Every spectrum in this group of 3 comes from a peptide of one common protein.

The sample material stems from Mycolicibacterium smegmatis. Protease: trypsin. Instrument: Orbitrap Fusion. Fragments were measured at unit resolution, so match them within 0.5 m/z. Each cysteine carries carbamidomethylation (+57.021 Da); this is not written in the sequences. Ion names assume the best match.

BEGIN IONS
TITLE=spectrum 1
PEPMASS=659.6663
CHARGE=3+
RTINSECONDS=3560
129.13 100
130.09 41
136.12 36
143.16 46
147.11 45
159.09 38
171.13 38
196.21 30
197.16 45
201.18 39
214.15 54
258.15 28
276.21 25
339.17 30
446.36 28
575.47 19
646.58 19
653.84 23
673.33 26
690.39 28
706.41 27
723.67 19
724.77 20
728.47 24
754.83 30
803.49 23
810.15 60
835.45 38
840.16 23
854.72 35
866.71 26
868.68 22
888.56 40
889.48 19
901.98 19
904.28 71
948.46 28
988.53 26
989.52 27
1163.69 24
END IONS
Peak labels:
* 147.11 = y1+ +K
* 276.21 = y2+ +E
* 446.36 = y4+ +GI
* 706.41 = y6+ +EM
* 835.45 = y7+ +E
* 948.46 = y8+ +I
* 1163.69 = y10+ +SQ
* 646.58 = y11++ +K
* 754.83 = y13++ +TD
* 868.68 = y15++ +DI
* 129.13 = y1-H2O+
* 258.15 = y2-H2O+
* 339.17 = b3-H2O+
* 214.15 = a2+
* 653.84 = precursor-H2O+++
Leading candidate: QLDITDKSQIEEMGIEK [0.99]

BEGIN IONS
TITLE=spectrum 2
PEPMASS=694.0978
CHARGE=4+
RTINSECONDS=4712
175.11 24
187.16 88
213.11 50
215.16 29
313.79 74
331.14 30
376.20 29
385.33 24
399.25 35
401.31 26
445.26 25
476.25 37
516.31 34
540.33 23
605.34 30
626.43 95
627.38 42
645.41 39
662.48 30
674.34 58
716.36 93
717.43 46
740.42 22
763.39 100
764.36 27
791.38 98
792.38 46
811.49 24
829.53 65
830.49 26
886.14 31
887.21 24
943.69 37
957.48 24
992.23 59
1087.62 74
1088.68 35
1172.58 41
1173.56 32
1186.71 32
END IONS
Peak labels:
* 175.11 = y1+ +R
* 401.31 = y3+ +II
* 626.43 = y5+ +PQ
* 313.79 = y5++
* 740.42 = y6+ +N
* 811.49 = y7+ +A
* 1087.62 = y9+ +FE
* 1186.71 = y10+ +V
* 886.14 = y15++
* 943.69 = y16++ +D
* 992.23 = y17++ +P
* 476.25 = b4+
* 605.34 = b5+ +E
* 791.38 = b7+ +SV
* 829.53 = b22+++
* 674.34 = b6-H2O+
* 627.38 = y5+ isotope
* 792.38 = b7+ isotope
* 1088.68 = y9+ isotope
Leading candidate: GRFDESVPDYVGQHVFEANPQIIR [0.99]

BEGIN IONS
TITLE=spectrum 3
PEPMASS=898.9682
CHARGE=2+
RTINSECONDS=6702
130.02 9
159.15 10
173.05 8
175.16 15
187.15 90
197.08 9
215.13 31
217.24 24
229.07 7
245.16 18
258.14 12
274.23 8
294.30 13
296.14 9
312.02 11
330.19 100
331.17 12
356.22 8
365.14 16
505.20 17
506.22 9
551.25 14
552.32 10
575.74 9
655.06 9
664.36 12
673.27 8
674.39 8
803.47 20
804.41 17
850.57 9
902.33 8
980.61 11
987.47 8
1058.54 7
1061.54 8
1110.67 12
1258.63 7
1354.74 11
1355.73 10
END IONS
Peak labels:
* 294.30 = y2+ +FK
* 365.14 = y3+ +A
* 551.25 = y4+ +W
* 664.36 = y5+ +I
* 850.57 = y7+ +SV
* 1110.67 = y9+ +ME
* 1354.74 = y11+ +PF
* 215.13 = b2+ +TL
* 330.19 = b3+ +D
* 130.02 = y1-NH3+
* 197.08 = b2-H2O+
* 312.02 = b3-H2O+
* 187.15 = a2+
* 159.15 = W immonium
* 1355.73 = y11+ isotope
Leading candidate: TLDLPFMESVIWAFK [0.99]

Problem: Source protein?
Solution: Isoleucine--tRNA ligase (ileS, A0QX46).

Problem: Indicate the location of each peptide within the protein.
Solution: QLDITDKSQIEEMGIEK (100-116), TLDLPFMESVIWAFK (151-165), GRFDESVPDYVGQHVFEANPQIIR (355-378).

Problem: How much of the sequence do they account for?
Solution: The sequence coverage is 56 of 1040 residues, equal to 5%.